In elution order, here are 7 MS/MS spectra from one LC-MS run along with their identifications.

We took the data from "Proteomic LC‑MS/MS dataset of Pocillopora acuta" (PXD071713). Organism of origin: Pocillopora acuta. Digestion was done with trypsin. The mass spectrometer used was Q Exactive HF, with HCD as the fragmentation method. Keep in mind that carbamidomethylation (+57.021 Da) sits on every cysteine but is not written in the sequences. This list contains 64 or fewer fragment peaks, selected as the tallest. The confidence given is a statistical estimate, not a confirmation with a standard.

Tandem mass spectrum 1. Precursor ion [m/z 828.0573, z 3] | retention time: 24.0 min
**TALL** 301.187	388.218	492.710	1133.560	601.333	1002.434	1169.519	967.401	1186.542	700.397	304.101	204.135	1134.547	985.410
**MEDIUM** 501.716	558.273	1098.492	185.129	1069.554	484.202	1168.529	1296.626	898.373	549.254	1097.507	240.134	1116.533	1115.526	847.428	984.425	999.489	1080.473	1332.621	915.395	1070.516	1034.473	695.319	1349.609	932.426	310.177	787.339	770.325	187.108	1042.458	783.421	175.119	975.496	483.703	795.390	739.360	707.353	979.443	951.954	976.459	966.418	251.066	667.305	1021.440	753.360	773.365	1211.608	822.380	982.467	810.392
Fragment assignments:
204.14  y2 +GK
301.19  y3 +P
388.22  y4 +S
601.33  y7 +GGV
700.40  y8 +V
847.43  y9 +M[Oxidation]
975.50  y10 +Q
1133.56  y12 +GT
1296.63  y13 +Y
787.34  b7
915.40  b8 +Q
1002.43  b9 +S
501.72  b9++
1115.53  b10 +I
1186.54  b11 +A
1349.61  b12 +Y
1168.53  b23++
187.11  y2-NH3
1116.53  y12-NH3
558.27  y12-H2O++
898.37  b8-NH3
984.43  b9-H2O
985.41  b9-NH3
492.71  b9-H2O++
1097.51  b10-H2O
1098.49  b10-NH3
549.25  b10-H2O++
1169.52  b11-NH3
932.43  b17-H2O++
822.38  p-NH3+++
185.13  IA internal
Leading candidate: QGTFHSEQSIAYGTQM[Oxidation]VGGVSPGK
Confidence: 99%
Other possibilities: none found
Chemical formula: C106H164N30O37S; Calculated mass: 2481.1594 Da; Matched intensity: 63%; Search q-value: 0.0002; Neutral mass: 2481.150 Da

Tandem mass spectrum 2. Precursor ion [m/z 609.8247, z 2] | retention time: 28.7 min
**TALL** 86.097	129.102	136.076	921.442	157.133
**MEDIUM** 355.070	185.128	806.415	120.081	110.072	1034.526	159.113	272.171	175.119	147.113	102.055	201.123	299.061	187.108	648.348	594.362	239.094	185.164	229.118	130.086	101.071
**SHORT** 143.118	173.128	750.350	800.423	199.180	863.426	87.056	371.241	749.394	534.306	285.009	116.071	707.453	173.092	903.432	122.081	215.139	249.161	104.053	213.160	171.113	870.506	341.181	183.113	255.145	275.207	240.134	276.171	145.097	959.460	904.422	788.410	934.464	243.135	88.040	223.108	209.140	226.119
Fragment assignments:
175.12  y1 +R
272.17  y2 +P
371.24  y3 +V
534.31  y4 +Y
648.35  y5 +N
749.39  y6 +T
806.42  y7 +G
921.44  y8 +D
1034.53  y9 +I
185.13  b2 +AL
255.15  y2-NH3
788.41  y7-H2O
903.43  y8-H2O
904.42  y8-NH3
157.13  a2
201.12  ID-CO internal
229.12  ID internal
86.10  immonium L/I
87.06  immonium N
88.04  immonium D
136.08  immonium Y
Leading candidate: ALIDGTNYVPR
Confidence: 99%
Other possibilities: none found
Chemical formula: C54H87N15O17; Calculated mass: 1217.6404 Da; Matched intensity: 56%; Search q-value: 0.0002; Neutral mass: 1217.635 Da

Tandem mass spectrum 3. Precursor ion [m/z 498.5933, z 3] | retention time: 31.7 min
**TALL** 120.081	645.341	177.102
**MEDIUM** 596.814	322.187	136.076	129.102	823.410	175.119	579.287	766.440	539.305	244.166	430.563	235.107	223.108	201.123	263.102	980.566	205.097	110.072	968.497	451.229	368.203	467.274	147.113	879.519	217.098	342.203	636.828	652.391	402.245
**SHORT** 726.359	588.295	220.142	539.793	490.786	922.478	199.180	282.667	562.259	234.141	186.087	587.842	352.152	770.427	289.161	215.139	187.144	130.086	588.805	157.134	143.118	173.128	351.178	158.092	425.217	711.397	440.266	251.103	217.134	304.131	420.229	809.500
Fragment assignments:
175.12  y1 +R
322.19  y2 +F
451.23  y3 +E
579.29  y4 +Q
726.36  y5 +F
823.41  y6 +P
922.48  y7 +V
539.79  y8++ +R
596.81  y9++ +N
645.34  y10++ +P
430.56  y10+++
205.10  b2 +GF
158.09  y1-NH3
562.26  y4-NH3
588.30  y9-NH3++
636.83  y10-NH3++
177.10  a2
368.20  PNR internal
467.27  PNRV internal
711.40  PNRVPF internal
120.08  immonium F
Leading candidate: GFPNRVPFQEFR
Confidence: 99%
Other possibilities: none found
Chemical formula: C70H100N20O17; Calculated mass: 1492.7575 Da; Matched intensity: 62%; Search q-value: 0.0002; Neutral mass: 1492.758 Da

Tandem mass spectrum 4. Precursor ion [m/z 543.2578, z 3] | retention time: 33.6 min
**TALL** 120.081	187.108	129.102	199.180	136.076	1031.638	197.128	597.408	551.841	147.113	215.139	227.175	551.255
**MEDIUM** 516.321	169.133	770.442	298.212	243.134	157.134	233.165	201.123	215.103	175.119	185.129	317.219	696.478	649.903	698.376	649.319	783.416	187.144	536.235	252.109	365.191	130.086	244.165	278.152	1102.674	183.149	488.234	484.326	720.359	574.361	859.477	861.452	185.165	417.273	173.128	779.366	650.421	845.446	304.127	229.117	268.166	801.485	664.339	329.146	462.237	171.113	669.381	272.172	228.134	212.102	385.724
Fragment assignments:
147.11  y1 +K
278.15  y2 +M
536.24  y4 +EE
649.32  y5 +I
720.36  y6 +A
252.11  b2 +NH
365.19  b3 +I
551.26  b5 +AD
664.34  b6 +I
779.37  b7 +D
129.10  y1-H2O
130.09  y1-NH3
Leading candidate: NHIADIDEAIEEMK
Confidence: 90%
Other possibilities: none found
Chemical formula: C68H110N18O26S; Calculated mass: 1626.7559 Da; Matched intensity: 18%; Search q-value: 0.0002; Neutral mass: 1626.752 Da

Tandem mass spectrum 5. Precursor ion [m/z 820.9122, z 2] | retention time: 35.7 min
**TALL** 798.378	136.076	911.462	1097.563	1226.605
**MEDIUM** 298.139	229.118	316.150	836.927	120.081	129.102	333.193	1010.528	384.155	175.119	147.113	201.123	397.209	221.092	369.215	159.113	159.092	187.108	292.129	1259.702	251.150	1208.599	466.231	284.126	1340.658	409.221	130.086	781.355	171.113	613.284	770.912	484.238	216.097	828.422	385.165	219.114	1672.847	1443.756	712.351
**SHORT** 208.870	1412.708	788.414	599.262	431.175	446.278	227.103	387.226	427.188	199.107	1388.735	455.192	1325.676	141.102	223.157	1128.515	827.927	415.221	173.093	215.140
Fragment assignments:
175.12  y1 +R
409.22  y3 +YA
798.38  y6 +PYE
911.46  y7 +I
1010.53  y8 +V
1097.56  y9 +S
1226.61  y10 +E
1325.68  y11 +V
1412.71  y12 +S
229.12  b2 +LD
316.15  b3 +S
415.22  b4 +V
781.36  y6-NH3
1208.60  y10-H2O
298.14  b3-H2O
397.21  b4-H2O
613.28  b6-H2O
712.35  b7-H2O
201.12  a2
387.23  a4
159.11  SV-CO internal
187.11  SV internal
431.18  DSVE internal
136.08  immonium Y
Leading candidate: LDSVESVIPYEYAR
Confidence: 99%
Other possibilities: none found
Chemical formula: C74H113N17O25; Calculated mass: 1639.8094 Da; Matched intensity: 62%; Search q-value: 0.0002; Neutral mass: 1639.810 Da

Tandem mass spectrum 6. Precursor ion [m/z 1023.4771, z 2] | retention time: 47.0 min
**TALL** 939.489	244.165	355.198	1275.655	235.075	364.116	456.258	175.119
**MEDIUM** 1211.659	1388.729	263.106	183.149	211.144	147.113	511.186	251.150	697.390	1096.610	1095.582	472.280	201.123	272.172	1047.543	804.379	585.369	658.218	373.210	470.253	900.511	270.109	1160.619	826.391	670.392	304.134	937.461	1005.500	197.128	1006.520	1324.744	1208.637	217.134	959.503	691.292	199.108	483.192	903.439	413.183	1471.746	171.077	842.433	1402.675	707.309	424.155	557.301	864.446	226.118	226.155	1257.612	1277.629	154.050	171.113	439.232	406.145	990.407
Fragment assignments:
147.11  y1 +K
244.17  y2 +P
373.21  y3 +E
472.28  y4 +V
585.37  y5 +I
900.51  y8 +SDI
1047.54  y9 +M[Oxidation]
1160.62  y10 +L
1275.66  y11 +D
1388.73  y12 +I
235.08  b2 +SM[Oxidation]
364.12  b3 +E
658.22  b5 +YM
226.16  y2-H2O
355.20  y3-H2O
1211.66  y11-CH4SO
1324.74  y12-CH4SO
171.08  b2-CH4SO
707.31  b6-CH4SO
406.15  EYM-H2O internal
424.16  EYM internal
Leading candidate: SM[Oxidation]EYMIDLM[Oxidation]SDIIVEPK
Confidence: 98%
Other possibilities: none found
Chemical formula: C88H144N18O31S3; Calculated mass: 2044.9407 Da; Matched intensity: 40%; Neutral mass: 2044.940 Da

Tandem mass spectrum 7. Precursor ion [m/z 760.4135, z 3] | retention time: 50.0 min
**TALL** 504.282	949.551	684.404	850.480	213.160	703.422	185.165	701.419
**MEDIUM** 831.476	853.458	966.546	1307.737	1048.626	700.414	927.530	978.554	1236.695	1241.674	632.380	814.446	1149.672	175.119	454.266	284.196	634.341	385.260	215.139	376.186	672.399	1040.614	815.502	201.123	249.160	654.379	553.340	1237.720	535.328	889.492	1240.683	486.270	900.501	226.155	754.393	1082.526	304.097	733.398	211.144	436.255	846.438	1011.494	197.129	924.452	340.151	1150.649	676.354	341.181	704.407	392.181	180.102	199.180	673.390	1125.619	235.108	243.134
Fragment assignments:
684.40  y7
831.48  y8 +F
978.55  y9 +F
853.46  b8
966.55  b9 +I
201.12  y2-NH3
814.45  y8-NH3
Leading candidate: LGCPKPSLIFSTFFPALQGAK
Confidence: 90%
Other possibilities: none found
Chemical formula: C108H167N25O27S; Calculated mass: 2278.2184 Da; Matched intensity: 17%; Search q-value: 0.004; Neutral mass: 2278.219 Da